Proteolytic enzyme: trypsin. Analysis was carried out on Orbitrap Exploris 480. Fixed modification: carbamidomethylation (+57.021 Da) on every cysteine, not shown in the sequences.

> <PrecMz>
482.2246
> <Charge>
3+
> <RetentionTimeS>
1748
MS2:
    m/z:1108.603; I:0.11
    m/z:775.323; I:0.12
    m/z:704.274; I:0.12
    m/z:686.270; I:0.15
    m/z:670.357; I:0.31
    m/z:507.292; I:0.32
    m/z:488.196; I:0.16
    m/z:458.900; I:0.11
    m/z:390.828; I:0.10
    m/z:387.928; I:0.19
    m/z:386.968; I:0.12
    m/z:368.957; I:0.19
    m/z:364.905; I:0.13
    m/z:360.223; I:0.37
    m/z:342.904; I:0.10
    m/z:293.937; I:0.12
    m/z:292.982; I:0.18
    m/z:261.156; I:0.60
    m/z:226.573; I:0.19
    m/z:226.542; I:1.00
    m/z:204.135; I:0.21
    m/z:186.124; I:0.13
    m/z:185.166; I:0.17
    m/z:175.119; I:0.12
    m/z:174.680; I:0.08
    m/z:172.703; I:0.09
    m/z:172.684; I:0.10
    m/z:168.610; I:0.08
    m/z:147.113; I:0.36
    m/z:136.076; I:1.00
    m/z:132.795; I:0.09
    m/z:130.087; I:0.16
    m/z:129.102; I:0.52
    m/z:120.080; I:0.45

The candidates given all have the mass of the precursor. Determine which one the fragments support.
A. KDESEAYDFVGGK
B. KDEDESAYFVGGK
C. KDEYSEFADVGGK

Result: B, KDEDESAYFVGGK. b and y ion matches: 5 for A, 8 for B and 4 for C.

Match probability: 99%
Peaks accounted for: y1 147.11; y2 204.14; y3 261.16; y4 360.22; y5 507.29; y6 670.36; b4 488.20; b6 704.27; y1-H2O 129.10; y1-NH3 130.09; y2-H2O 186.12; b6-H2O 686.27; immonium F 120.08; immonium Y 136.08